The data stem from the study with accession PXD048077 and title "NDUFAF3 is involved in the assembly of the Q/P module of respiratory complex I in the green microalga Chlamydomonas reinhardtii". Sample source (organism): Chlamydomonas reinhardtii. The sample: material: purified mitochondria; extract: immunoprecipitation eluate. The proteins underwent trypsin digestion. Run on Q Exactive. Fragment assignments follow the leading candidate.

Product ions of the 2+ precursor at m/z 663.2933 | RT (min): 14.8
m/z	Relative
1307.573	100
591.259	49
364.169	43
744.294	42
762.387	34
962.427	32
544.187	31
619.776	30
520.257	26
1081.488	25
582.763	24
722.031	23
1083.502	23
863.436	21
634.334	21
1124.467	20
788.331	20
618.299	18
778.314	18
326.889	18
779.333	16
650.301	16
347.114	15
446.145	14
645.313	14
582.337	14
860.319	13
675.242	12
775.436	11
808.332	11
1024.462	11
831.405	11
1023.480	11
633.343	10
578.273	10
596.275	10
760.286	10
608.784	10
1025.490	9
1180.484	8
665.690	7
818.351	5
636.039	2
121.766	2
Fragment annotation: 364.17 y3 +C(cam)GK; 520.26 y5 +GV; 633.34 y6 +I; 762.39 y7 +E; 863.44 y8 +T; 1023.48 y9 +C(cam); 591.26 y11++ +TG; 619.78 y12++ +G; 962.43 b10; 582.76 y11-NH3++; 675.24 b7-H2O; 788.33 b8-H2O
First choice: SGTGC(cam)TEIGVC(cam)GK (confident, 99%)
Modified residues: carbamidomethylation on C5 and carbamidomethylation on C11 | Formula: C51H88N16O21S2 | Mass error: -2.3 ppm | Share of listed intensity explained: 36% | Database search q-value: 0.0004 | Measured neutral mass: 1324.572 Da | Residues whose order the peaks leave open: T3-G4, G9-V10, C11-K13